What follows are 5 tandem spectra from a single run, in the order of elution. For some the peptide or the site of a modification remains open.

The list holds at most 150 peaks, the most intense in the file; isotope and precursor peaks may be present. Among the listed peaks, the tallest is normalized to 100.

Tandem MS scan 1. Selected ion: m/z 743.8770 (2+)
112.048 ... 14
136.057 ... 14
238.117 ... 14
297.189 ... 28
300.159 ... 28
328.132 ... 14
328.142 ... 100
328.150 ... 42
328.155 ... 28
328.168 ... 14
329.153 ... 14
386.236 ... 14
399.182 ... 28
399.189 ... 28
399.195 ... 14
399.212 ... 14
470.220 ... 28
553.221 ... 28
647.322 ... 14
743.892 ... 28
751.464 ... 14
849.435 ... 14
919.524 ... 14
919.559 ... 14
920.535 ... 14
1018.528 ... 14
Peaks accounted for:
- 386.236: y4
- 849.435: y8
- 328.150: b3
- 399.189: b4
- 470.220: b5
- 919.524: y10-H3PO4
- 300.159: a3
- 329.153: b3 isotope
- 920.535: y10-H3PO4 isotope
Peptide call: (+42.01)-ADVAAPAPAKS(+79.97)PAAK (prob. 0.90)
Chemical formula: C62H104N17O23P; Neutral mass: 1485.739 Da

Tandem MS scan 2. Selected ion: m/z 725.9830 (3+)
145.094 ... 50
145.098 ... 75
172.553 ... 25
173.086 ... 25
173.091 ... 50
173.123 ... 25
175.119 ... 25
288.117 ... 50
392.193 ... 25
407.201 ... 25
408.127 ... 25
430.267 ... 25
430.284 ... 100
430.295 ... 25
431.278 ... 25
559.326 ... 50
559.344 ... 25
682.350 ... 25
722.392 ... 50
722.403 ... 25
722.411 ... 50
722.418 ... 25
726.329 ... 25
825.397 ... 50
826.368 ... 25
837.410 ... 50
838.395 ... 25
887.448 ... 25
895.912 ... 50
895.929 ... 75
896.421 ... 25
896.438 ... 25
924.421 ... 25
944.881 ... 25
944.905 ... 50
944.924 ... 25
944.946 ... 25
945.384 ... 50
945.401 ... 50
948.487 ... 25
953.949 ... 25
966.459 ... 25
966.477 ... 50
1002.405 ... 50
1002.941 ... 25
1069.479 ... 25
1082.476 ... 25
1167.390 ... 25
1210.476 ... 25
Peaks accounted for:
- 175.119: y1
- 430.284: y4
- 559.326: y5
- 722.392: y6
- 837.410: y7
- 966.459: y8
- 944.905: y15++
- 1002.405: y16++
- 173.091: b2
- 288.117: b3
- 1210.476: b10
- 895.912: y15-H3PO4++
- 145.098: a2
- 896.421: y15-H3PO4++ isotope
Peptide call: TADPSRNS(+79.97)WDEDYEAALR (prob. 0.75) / TADPS(+79.97)RNSWDEDYEAALR (prob. 0.15)
Neutral mass: 2174.927 Da

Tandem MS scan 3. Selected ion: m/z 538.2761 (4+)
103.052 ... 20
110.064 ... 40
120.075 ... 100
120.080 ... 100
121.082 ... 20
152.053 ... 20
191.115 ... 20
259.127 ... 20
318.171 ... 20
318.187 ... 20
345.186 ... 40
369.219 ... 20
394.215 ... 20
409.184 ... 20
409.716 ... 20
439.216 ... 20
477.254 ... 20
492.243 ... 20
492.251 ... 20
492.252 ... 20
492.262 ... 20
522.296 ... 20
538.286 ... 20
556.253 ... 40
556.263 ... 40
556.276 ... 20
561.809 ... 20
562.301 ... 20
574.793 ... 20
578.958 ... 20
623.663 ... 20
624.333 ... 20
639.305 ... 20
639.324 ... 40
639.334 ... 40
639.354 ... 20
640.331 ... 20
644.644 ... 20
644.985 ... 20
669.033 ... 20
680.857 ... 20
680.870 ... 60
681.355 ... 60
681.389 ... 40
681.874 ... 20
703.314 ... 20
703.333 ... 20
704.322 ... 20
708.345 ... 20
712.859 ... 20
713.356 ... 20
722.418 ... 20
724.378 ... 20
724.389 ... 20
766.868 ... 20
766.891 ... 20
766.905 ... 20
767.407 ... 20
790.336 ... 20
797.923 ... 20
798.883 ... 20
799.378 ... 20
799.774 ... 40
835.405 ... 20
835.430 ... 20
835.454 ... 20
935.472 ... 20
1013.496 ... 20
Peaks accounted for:
- 409.184: y3
- 556.253: y4
- 703.314: y5
- 712.859: y12++
- 798.883: y14++
- 644.644: y17+++
- 318.187: b3
- 680.857: b13++
- 724.378: b14++
- 797.923: b15++
- 345.186: y3-CH4SO
- 492.252: y4-CH4SO
- 639.324: y5-CH4SO
- 708.345: b7-H2O
- 191.115: a2
- 120.080: immonium F
- 121.082: immonium F isotope
- 640.331: y5-CH4SO isotope
- 713.356: y12++ isotope
- 799.378: y14++ isotope
Peptide call: FAVVHGDGPRPNISFFSM(+15.99)R (prob. 0.90)
Chemical formula: C97H144N28O26S; Neutral mass: 2149.075 Da

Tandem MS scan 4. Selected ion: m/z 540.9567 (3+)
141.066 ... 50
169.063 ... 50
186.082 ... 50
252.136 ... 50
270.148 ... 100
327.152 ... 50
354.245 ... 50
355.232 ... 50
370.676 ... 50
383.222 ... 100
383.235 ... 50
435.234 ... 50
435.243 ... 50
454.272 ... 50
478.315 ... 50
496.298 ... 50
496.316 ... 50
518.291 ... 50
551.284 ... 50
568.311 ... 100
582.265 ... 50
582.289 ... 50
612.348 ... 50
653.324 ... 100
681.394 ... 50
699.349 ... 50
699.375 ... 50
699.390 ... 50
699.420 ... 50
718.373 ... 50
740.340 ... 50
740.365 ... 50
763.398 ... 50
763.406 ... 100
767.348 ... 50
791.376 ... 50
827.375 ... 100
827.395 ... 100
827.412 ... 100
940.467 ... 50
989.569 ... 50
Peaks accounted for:
- 435.234: y3
- 582.265: y4
- 740.340: y6
- 370.676: y6++
- 827.375: y7
- 940.467: y8
- 718.373: y13++
- 568.311: b6
- 681.394: b7
- 169.063: b2-NH3
- 551.284: b6-NH3
- 496.316: int PTALL
Peptide call: ANPTALLLSSAM(+15.99)M(+15.99)LR (prob. 0.99)
Chemical formula: C68H121N19O22S2; Neutral mass: 1619.848 Da

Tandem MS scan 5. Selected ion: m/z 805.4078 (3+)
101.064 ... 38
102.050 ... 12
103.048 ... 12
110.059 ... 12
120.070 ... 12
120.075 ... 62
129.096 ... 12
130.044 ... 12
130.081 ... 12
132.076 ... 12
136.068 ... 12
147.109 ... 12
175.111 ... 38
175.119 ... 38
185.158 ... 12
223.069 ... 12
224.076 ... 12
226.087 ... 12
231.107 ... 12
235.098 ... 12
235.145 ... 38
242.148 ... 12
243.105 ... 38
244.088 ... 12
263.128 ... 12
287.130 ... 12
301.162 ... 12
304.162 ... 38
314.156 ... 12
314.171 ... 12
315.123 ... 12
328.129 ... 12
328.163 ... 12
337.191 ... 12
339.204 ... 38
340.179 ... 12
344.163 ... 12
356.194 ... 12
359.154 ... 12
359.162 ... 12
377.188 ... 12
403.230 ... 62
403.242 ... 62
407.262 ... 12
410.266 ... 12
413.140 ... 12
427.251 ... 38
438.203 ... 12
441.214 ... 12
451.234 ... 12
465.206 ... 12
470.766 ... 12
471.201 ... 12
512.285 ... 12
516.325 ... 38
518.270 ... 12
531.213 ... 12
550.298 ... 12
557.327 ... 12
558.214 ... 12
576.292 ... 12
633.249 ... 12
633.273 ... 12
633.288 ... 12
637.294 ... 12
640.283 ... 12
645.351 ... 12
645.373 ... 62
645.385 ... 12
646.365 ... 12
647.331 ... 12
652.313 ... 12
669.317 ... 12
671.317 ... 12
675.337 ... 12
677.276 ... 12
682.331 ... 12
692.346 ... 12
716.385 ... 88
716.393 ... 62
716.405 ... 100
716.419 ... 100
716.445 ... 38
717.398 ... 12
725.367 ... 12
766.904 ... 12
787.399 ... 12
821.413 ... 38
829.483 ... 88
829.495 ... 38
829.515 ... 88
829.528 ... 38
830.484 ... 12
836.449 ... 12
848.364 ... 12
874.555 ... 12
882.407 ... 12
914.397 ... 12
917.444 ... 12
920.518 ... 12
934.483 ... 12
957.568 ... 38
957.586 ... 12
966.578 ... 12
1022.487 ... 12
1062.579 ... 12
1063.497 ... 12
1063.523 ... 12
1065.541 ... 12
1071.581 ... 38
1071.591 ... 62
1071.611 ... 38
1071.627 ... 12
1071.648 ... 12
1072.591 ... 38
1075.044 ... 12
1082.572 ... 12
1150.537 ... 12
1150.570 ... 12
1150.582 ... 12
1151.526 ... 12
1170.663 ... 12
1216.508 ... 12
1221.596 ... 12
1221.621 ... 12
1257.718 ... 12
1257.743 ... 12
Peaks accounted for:
- 175.119: y1
- 304.162: y2
- 403.230: y3
- 645.351: y5
- 716.393: y6
- 829.483: y7
- 1071.581: y9
- 1170.663: y10
- 766.904: y13++
- 377.188: b3
- 652.313: b5
- 882.407: b7
- 287.130: y2-NH3
- 314.171: y5-H2O++
- 470.766: y8-NH3++
- 235.145: a2
Peptide call: VYNQFTEQFSVNQLAEIVER (prob. 0.99)
Chemical formula: C108H164N28O35; Neutral mass: 2413.202 Da

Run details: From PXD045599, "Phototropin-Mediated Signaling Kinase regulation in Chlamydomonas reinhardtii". The sample material stems from Chlamydomonas reinhardtii. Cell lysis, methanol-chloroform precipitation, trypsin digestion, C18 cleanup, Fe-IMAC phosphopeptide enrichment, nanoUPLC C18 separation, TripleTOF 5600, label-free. The proteins underwent trypsin digestion. The instrument used was TripleTOF 5600.